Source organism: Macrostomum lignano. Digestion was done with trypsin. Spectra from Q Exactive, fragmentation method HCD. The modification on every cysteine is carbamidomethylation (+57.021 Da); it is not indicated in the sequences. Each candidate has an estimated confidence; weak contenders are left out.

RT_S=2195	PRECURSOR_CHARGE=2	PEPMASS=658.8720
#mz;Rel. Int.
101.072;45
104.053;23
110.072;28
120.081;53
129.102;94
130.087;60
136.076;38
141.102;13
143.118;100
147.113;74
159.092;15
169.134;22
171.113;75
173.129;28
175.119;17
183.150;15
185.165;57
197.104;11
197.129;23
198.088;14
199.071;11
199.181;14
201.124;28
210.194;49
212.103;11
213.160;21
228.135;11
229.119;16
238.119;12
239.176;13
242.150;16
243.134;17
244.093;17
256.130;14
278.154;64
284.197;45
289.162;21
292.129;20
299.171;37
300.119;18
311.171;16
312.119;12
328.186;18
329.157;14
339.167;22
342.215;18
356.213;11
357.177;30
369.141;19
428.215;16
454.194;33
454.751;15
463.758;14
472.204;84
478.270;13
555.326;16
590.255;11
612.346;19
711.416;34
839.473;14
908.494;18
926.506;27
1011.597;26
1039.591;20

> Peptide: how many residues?
12 residues in total.

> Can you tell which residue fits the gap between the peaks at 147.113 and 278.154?
The observed gap, 131.041, agrees with the residue mass of methionine (M), 131.040.

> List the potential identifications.
GRDLIGVQSLMK
How sure: 0.99
Could also be: nothing close

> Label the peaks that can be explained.
101.072 = imm(Q), 104.053 = imm(M), 129.102 = y1-H2O, 130.087 = y1-NH3, 147.113 = y1, 197.104 = b2-NH3, 278.154 = y2, 284.197 = int LIG, 329.157 = b3, 356.213 = b7++, 454.751 = b9-H2O++, 463.758 = b9++, 478.270 = y4, 555.326 = b5, 612.346 = b6, 711.416 = b7, 839.473 = b8, 908.494 = b9-H2O, 926.506 = b9, 1011.597 = a10, 1039.591 = b10

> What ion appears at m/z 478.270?
m/z 478.270 is identified as y4, representing the last 4 residues (SLMK), charge 1+.

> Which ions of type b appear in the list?
b3, b5, b6, b7, b8, b9 and b10.

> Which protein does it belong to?
SH3 domain-containing protein (BOX15_Mlig018154g1, A0A267GU25), residues 809 to 820 (shared; other genes: 1).